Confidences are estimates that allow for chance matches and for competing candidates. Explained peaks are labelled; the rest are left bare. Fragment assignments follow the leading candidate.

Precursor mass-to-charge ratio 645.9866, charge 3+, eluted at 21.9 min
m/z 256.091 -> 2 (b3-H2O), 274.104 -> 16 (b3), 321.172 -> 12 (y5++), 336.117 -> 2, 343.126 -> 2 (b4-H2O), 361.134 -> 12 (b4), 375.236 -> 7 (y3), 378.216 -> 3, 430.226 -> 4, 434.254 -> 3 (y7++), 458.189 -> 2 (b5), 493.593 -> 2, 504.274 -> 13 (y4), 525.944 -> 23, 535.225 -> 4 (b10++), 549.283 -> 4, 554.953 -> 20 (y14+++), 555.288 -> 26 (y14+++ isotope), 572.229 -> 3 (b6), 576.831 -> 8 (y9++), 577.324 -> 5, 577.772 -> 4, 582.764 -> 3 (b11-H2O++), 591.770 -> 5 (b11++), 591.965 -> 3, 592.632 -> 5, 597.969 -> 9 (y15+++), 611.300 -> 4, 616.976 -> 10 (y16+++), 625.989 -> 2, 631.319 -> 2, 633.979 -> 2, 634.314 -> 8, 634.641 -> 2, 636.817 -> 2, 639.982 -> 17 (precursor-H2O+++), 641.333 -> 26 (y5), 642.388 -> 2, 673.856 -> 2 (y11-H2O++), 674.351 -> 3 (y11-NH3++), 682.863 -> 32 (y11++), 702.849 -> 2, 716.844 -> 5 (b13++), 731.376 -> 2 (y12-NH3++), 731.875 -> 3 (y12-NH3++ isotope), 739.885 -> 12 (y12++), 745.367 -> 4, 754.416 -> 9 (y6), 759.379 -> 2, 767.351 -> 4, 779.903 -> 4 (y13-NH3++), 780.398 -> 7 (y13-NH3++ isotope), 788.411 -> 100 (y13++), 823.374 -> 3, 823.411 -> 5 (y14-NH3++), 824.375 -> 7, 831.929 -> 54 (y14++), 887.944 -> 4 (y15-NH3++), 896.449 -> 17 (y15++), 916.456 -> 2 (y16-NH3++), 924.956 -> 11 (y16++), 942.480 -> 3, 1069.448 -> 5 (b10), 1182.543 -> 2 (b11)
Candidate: SGESPNPDRELIHESLR
Estimated confidence: almost certain
PTMs: none; Formula: C80H130N26O30; Theoretical neutral mass: 1934.9446 Da; Mass error: -3.4 ppm; Backbone bonds with an ion: 12 of 16; Observed mass: 1934.938 Da; Stretches of unproven order: P7-D8, R9-E10, S15-R17

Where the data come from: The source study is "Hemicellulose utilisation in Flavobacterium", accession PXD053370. The specimen is from Flavobacterium sp. F52. Sample details: material: whole cells; medium: minimal A medium with glucose. The protein sample was treated with trypsin for digestion. MS/MS acquired on Orbitrap Fusion.